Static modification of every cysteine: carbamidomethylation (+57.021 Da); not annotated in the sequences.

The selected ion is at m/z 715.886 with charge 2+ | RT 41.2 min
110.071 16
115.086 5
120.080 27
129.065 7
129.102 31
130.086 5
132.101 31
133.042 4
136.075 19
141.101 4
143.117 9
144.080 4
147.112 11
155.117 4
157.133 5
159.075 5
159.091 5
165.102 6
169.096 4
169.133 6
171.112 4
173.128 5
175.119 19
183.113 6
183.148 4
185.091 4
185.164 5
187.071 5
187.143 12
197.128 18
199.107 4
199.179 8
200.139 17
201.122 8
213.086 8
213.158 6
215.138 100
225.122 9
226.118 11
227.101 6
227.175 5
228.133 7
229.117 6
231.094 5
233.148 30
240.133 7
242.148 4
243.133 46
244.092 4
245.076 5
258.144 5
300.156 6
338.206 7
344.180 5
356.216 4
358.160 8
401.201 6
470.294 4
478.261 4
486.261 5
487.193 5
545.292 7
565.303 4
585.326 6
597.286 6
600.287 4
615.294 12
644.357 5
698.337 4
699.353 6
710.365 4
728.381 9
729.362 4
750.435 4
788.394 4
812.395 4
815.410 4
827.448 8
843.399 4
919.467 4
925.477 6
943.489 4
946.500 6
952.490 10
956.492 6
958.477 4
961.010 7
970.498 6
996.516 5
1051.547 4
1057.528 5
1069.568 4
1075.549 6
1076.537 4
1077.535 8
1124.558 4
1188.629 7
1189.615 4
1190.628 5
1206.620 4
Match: EILEDEKLVETI
Estimated probability: 99%
Mods: none; Elemental formula: C63H107N13O24; Calculated mass: 1429.7552 Da; Matched intensity: 35%; Cleavages seen: 8 of 11; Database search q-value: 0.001; Observed mass: 1429.757 Da; Cleavage: one end was not made by the enzyme
Explained peaks:
y1: 132.10
a2: 215.14
b2-H2O: 225.12
y2: 233.15
b2: 243.13
b3-H2O: 338.21
y3-H2O: 344.18
b3: 356.22
int LED: 358.16
int EKLV: 470.29
b5: 600.29
y8: 946.50
b8-H2O: 952.49
b8: 970.50
b9-H2O: 1051.55
y9-H2O: 1057.53
b9: 1069.57
y9: 1075.55
y10: 1188.63

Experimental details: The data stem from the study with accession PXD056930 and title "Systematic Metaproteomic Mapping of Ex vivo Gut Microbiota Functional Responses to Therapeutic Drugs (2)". Sample details: organism: human gut metagenome; material: feces (ex vivo cultured gut microbiota). Proteins were subjected to digestion with trypsin. Data were collected with HCD fragmentation on Orbitrap Exploris 480.